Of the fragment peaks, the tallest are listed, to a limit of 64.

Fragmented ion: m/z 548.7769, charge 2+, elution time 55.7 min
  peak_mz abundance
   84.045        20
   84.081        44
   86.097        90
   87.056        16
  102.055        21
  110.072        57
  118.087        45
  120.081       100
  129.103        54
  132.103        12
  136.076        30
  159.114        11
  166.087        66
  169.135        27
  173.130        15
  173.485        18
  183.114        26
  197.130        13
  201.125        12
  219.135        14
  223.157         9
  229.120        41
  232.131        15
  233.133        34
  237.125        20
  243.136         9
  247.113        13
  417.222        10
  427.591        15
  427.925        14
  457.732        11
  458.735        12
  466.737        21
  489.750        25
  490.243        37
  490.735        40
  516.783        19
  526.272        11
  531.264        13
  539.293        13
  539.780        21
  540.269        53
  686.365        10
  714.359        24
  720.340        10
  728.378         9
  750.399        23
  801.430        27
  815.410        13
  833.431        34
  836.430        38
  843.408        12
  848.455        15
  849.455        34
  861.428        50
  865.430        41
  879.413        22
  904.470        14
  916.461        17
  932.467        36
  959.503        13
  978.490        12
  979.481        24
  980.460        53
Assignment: M(ox)LGRYLDNV (near certain)
PTMs: oxidation on M1
Share of listed intensity explained: 34%
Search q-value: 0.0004
Protein match: TBC1 domain family member 9B (TBC1D9B, Q66K14)
Residues: 726-734
Protein's organism: Homo sapiens
Neutral mass: 1095.539 Da
Order taken from the database: M1-L2, G3-L6
Ion assignments:
Imm-L/I	86.097
Imm-N	87.056
y_1	118.087
Imm-Y	136.076
b_2-CH4SO	197.130
b_4-NH3²⁺	229.120
y_2	232.131
a_2	233.133
b_8²⁺	490.243
precursor-CH4SO²⁺	516.783
precursor-H2O²⁺	539.780
precursor-NH3²⁺	540.269
b_6	750.399
b_7-CH4SO	801.430
y_7	836.430
b_7	865.430
b_8	979.481

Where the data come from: Organism: Homo sapiens. The sample: run type: fraction series; strain: SK-N-MC expressing HLA-A*02:01; material: cells; health: Ewing sarcoma; treatment: interferon gamma; dose: 100 IU/mL; time: 24 h; extract: HLA class I peptides (bb7.2 immunoprecipitation); fraction: 1. Digestion: none; peptides measured without protease treatment. Measured on Orbitrap Fusion (HCD).